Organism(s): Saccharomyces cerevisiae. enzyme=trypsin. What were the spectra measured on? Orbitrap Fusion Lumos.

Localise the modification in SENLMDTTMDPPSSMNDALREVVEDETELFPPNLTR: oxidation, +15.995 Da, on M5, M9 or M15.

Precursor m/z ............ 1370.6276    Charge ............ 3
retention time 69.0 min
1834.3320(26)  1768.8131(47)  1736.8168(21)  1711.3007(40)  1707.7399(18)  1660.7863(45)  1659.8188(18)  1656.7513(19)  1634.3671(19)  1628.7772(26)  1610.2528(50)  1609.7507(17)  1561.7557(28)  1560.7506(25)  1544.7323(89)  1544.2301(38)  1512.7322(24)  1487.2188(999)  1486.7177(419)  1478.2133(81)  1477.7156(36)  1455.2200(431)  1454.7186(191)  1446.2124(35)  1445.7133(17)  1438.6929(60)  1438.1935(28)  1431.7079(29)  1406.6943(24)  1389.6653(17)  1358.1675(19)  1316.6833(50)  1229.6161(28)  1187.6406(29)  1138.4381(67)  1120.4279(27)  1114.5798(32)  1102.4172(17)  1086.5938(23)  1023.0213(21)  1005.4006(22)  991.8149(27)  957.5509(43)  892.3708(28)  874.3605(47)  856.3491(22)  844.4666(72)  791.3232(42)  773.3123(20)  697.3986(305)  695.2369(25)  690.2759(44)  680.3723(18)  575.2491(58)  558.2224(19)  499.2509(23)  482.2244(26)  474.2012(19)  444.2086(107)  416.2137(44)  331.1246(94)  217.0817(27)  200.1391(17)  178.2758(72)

Site assignment: M15 (SENLMDTTMDPPSSM[+15.9949]NDALREVVEDETELFPPNLTR). Take b(10) at 1138.4381, y(26)^2 at 1486.7177 and y(27)^2 at 1544.2301: this evidence fits M15 and not M9. The site that agrees with b(5) at 575.2491, b(10) at 1138.4381 and y(26)^2 at 1486.7177 is M15 and not M5.

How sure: very strong, 99%
Fragment assignments: 1487.2188 = y(26)^2 13C; 1455.2200 = y(26)-CH4SO^2 13C; 1486.7177 = y(26)^2; 697.3986 = y(6); 1454.7186 = y(26)-CH4SO^2; 444.2086 = b(4); 331.1246 = b(3); 1544.7323 = y(27)^2 13C; 1478.2133 = y(26)-NH3^2; 844.4666 = y(7); 1138.4381 = b(10); 1438.6929 = y(25)^2 13C; 575.2491 = b(5); 1316.6833 = y(11); 1610.2528 = y(28)^2 13C; 874.3605 = b(8)-H2O; 416.2137 = a(4); 690.2759 = b(6); 957.5509 = y(8); 791.3232 = b(7); 1544.2301 = y(27)^2; 1477.7156 = y(26)-H2O^2; 1114.5798 = y(19)^2; 1431.7079 = y(12); 1187.6406 = y(10); 892.3708 = b(8); 1438.1935 = y(25)^2; 1561.7557 = y(13) 13C; 1120.4279 = b(10)-H2O; 217.0817 = b(2); 1560.7506 = y(13); 1086.5938 = y(9); 1005.4006 = b(9)-H2O; 773.3123 = b(7)-H2O; 558.2224 = b(5)-NH3; 474.2012 = internal-NLMD; 680.3723 = y(6)-NH3; 1659.8188 = y(14); 1389.6653 = y(24)^2; 1609.7507 = y(28)^2